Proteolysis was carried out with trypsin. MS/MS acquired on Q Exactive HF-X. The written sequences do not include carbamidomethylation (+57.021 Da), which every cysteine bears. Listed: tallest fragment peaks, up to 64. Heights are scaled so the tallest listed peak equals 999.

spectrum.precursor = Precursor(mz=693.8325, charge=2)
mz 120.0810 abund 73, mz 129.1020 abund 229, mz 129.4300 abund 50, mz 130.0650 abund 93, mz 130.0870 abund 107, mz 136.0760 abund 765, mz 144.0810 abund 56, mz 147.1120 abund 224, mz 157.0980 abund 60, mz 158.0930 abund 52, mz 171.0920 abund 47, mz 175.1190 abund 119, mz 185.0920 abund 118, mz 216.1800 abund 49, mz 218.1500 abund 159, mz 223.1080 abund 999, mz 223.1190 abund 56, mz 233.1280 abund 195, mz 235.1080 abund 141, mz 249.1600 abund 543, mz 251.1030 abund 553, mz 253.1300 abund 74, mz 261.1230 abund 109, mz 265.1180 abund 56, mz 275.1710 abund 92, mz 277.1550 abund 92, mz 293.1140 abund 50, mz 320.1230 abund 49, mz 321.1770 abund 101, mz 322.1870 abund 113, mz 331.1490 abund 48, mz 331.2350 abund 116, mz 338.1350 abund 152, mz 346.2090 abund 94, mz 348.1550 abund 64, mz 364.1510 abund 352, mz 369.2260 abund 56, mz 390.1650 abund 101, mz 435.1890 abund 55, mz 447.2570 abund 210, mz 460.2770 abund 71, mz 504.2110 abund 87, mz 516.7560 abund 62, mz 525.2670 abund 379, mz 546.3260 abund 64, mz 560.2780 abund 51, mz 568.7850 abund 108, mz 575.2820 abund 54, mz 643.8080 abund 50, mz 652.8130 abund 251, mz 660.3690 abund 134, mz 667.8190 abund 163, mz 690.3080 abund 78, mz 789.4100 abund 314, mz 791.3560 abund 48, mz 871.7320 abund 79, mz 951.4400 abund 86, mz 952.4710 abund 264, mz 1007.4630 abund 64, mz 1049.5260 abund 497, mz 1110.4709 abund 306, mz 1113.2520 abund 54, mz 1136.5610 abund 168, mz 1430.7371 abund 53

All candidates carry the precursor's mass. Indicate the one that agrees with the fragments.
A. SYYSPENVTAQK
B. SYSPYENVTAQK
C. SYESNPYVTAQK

B, peptide SYSPYENVTAQK.

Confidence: 0.99
Peak annotations:
147.1120 y1
275.1710 y2
346.2090 y3
447.2570 y4
546.3260 y5
660.3690 y6
789.4100 y7
952.4710 y8
1049.5260 y9
525.2670 y9^2
1136.5610 y10
568.7850 y10^2
251.1030 b2
338.1350 b3
435.1890 b4
129.1020 y1-H2O
130.0870 y1-NH3
516.7560 y9-NH3^2
320.1230 b3-H2O
223.1080 a2
157.0980 internal SP-CO
185.0920 internal SP
233.1280 internal PY-CO
261.1230 internal PY
265.1180 internal YE-CO
293.1140 internal YE
348.1550 internal YSP
390.1650 internal PYE
504.2110 internal PYEN
136.0760 imm(Y)